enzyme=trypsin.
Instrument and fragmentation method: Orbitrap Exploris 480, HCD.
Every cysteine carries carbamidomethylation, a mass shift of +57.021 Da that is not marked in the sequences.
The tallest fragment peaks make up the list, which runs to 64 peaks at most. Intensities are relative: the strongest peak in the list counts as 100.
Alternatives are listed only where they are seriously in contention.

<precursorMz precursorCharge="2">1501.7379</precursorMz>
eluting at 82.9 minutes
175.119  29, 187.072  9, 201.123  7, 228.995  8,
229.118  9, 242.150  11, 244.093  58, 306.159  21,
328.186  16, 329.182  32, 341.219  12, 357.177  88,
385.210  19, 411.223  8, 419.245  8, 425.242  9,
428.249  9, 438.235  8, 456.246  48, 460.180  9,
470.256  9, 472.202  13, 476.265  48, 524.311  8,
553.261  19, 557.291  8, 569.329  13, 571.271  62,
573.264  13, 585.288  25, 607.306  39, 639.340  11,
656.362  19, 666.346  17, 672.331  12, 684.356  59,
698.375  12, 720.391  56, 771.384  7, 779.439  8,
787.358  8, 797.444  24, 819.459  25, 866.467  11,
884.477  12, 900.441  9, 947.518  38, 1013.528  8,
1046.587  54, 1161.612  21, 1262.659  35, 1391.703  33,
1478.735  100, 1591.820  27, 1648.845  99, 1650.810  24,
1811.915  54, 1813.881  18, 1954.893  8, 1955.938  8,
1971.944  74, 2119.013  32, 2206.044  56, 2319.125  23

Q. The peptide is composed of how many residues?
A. 27 residues long.

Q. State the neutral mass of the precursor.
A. Neutral mass = 2 × (m/z − 1.00728) = 3001.461 Da.

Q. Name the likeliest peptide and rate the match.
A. DAGLVDILSFCYGLSETDVQVLMGLMR - near certain, 99%

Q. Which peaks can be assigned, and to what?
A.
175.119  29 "y1", 187.072  9 "b2", 201.123  7 "internal LS", 228.995  8 "?",
229.118  9 "internal DI", 242.150  11 "internal AGL", 244.093  58 "b3", 306.159  21 "y2",
328.186  16 "internal LVD", 329.182  32 "a4", 341.219  12 "internal QVL", 357.177  88 "b4",
385.210  19 "internal GLVD", 411.223  8 "?", 419.245  8 "y3", 425.242  9 "?",
428.249  9 "a5", 438.235  8 "b5-H2O", 456.246  48 "b5", 460.180  9 "?",
470.256  9 "?", 472.202  13 "?", 476.265  48 "y4", 524.311  8 "?",
553.261  19 "b6-H2O", 557.291  8 "?", 569.329  13 "?", 571.271  62 "b6",
573.264  13 "?", 585.288  25 "?", 607.306  39 "y5", 639.340  11 "?",
656.362  19 "a7", 666.346  17 "b7-H2O", 672.331  12 "?", 684.356  59 "b7",
698.375  12 "?", 720.391  56 "y6", 771.384  7 "?", 779.439  8 "?",
787.358  8 "?", 797.444  24 "b8", 819.459  25 "y7", 866.467  11 "b9-H2O",
884.477  12 "b9", 900.441  9 "?", 947.518  38 "y8", 1013.528  8 "b10-H2O",
1046.587  54 "y9", 1161.612  21 "y10", 1262.659  35 "y11", 1391.703  33 "y12",
1478.735  100 "y13", 1591.820  27 "y14", 1648.845  99 "y15", 1650.810  24 "?",
1811.915  54 "y16", 1813.881  18 "?", 1954.893  8 "y17-NH3", 1955.938  8 "?",
1971.944  74 "y17", 2119.013  32 "y18", 2206.044  56 "y19", 2319.125  23 "y20"

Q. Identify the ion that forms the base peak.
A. Ion: y13. m/z: 1478.735. Corresponds to the last 13 residues (SETDVQVLMGLMR), charge 1+.

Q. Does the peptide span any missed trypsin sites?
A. Missed sites: 0.

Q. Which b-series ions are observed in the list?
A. b2, b3, b4, b5, b6, b7, b8 and b9.

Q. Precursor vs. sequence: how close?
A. Taking 1501.7372 as the calculated m/z, the error equals +0.4 ppm.